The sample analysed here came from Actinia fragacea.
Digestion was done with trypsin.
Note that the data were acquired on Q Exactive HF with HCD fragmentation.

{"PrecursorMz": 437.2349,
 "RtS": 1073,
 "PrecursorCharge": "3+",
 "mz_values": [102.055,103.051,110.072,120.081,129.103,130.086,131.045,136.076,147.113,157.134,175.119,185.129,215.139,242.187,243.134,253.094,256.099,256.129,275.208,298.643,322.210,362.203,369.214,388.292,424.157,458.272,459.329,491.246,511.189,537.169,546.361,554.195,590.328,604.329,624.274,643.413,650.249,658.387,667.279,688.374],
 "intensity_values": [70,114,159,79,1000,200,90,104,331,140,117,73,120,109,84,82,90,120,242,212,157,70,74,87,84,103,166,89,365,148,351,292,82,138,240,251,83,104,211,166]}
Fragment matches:
147.113: y1 +K
275.208: y2 +K
388.292: y3 +I
459.329: y4 +A
546.361: y5 +S
643.413: y6 +P
322.210: y6++
590.328: y11++
131.045: b1 +[+43.0058]-S
554.195: b5
667.279: b6 +L
129.103: y1-H2O
130.086: y1-NH3
537.169: b5-NH3
650.249: b6-NH3
103.051: a1
157.134: int(AI-CO)
185.129: int(AI)
242.187: int(IK)
253.094: int(HD)
256.129: int(PSA)
369.214: int(LPSA)
424.157: int(GNHD)
110.072: immonium H
Match: [+43.0058]-SGNHDLPSAIKK
Certainty: 90%
Elemental formula: C55H92N18O19; Theoretical neutral mass: 1308.6786 Da; Intensity explained: 68%; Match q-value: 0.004; Source protein: 50 kDa hatching enzyme-like (LOC116289245, A0A6P8H6G9); Observed mass: 1308.683 Da; Order not fixed by the main ion series: G2-D5